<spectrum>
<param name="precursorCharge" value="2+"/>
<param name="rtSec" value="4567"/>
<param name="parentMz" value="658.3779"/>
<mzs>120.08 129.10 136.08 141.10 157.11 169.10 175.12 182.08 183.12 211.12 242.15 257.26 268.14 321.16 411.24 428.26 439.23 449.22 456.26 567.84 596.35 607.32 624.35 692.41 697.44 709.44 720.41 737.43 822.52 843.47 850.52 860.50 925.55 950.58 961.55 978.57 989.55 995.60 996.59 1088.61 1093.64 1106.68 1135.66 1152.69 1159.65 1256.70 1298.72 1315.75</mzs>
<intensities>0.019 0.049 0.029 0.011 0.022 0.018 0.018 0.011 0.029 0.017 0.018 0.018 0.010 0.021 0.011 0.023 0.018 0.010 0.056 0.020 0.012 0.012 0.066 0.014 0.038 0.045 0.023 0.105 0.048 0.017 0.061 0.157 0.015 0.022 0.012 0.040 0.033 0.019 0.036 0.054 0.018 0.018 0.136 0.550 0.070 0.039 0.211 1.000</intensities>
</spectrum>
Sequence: RAVEPALLQRY (confidence 99%)
Molecular formula: C59H98N18O16
Monoisotopic mass: 1314.7408 Da
Error: +0.3 ppm
Intensity explained: 61%
Cleavages seen: 9 of 10
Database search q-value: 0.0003
Protein match: Chondroitin sulfate synthase 2 (CHPF, Q8IZ52)
Protein's organism: Homo sapiens
Precursor neutral mass: 1314.741 Da
Matched peaks: 136.08 [imm. Y], 182.08 [y1], 211.12 [b2-NH3], 321.16 [y2-NH3], 428.26 [a4], 439.23 [b4-NH3], 449.22 [y3-NH3], 456.26 [b4], 567.84 [b10++], 596.35 [a6], 607.32 [b6-NH3], 624.35 [b6], 692.41 [y5], 709.44 [a7], 720.41 [b7-NH3], 737.43 [b7], 822.52 [a8], 843.47 [y7-NH3], 850.52 [b8], 860.50 [y7], 950.58 [a9], 961.55 [b9-NH3], 978.57 [b9], 989.55 [y8], 1088.61 [y9], 1159.65 [y10], 1315.75 [prec]

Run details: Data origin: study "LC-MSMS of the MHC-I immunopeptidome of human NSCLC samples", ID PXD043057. The sample under study is from Homo sapiens. Experimental condition: material: lung tumor tissue; clinical group: non-small cell lung carcinoma; extract: MHC class I immunoprecipitation (W6/32), eluted peptides. No protease digestion was performed before the peptides were measured. MS used: orbitrap.